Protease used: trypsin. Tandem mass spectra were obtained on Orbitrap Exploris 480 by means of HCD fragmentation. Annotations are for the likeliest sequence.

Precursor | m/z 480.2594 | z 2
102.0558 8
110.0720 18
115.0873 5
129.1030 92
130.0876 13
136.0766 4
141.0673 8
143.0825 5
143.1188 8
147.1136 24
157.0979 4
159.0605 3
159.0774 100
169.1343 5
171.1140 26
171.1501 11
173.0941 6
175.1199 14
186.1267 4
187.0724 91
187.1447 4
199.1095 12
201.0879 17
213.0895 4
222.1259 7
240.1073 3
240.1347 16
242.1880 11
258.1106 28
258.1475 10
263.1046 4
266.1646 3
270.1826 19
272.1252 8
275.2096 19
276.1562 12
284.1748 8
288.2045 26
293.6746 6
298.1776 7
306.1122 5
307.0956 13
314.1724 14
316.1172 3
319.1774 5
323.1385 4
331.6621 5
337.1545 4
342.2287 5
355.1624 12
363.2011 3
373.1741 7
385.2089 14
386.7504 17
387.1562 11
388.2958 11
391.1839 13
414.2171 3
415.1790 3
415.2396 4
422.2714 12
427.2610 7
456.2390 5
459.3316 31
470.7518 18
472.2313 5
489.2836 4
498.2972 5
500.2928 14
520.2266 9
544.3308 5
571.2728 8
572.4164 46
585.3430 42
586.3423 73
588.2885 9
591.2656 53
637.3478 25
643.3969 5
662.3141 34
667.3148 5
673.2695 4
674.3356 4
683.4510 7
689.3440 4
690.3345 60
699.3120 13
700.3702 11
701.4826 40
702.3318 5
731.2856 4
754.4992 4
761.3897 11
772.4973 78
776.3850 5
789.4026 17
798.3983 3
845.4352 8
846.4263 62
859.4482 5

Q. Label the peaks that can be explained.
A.
147.11  y1
276.16  y2
391.18  y3
520.23  y4
591.27  y5
690.33  y6
789.40  y7
846.43  y8
171.11  b2
270.18  b3
129.10  y1-H2O
130.09  y1-NH3
258.15  y2-H2O
373.17  y3-H2O
337.15  y6-NH3++
143.12  a2
242.19  a3
316.12  internal-AED
102.06  E immonium

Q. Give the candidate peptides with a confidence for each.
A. LGVVAEDEK
Assignment confidence: 99%
Runners-up: none in contention